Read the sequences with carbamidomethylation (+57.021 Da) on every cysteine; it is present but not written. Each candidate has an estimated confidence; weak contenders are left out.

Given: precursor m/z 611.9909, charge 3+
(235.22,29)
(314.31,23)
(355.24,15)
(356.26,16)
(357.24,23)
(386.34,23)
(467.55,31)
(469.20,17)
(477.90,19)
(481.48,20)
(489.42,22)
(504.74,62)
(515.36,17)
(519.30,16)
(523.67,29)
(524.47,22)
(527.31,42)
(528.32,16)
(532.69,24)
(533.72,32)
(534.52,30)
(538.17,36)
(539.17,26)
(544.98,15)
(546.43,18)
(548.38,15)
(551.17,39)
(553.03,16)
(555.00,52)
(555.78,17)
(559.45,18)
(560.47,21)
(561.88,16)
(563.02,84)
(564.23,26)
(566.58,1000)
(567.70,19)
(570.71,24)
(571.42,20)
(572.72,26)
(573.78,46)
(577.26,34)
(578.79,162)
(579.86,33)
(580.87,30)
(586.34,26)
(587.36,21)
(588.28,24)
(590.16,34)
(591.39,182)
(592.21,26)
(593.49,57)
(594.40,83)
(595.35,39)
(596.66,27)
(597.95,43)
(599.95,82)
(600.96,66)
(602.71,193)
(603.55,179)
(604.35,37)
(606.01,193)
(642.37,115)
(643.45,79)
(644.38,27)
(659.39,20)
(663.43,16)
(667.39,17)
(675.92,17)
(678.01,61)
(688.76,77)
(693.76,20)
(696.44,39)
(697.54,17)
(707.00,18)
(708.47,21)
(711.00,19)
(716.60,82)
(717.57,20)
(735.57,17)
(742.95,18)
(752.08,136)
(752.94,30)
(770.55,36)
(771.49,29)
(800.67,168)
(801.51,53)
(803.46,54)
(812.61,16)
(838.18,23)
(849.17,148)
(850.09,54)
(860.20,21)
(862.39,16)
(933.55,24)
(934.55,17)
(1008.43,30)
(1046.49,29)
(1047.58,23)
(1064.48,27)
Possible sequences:
1. HPPSEGQFAIKPEIQR, 99%
Modified residues: none
Elemental formula: C82H128N24O24
Precursor mass error: -1.3 ppm
Intensity explained: 37%
Bonds covered: 6 of 15
Annotated peaks: 566.58 (y15+++) | 606.01 (precursor-H2O+++) | 800.67 (y14++) | 849.17 (y15++) | 752.08 (y13++) | 642.37 (y5) | 527.31 (y4-H2O) | 770.55 (y6) | 235.22 (b2) | 1064.48 (b10) | 708.47 (y12++) | 528.32 (y4-H2O isotope)

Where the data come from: Organism(s): Magallana gigas. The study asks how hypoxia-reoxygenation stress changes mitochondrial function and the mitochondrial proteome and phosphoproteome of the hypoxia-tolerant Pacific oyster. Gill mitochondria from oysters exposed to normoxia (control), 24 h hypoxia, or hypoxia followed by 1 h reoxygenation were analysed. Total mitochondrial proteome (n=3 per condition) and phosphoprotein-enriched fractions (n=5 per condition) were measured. Recorded for this sample: material: gill mitochondria; extract: phosphoprotein-enriched mitochondrial proteins. The peptides result from digestion with trypsin. Fragment tolerance: 0.5 m/z.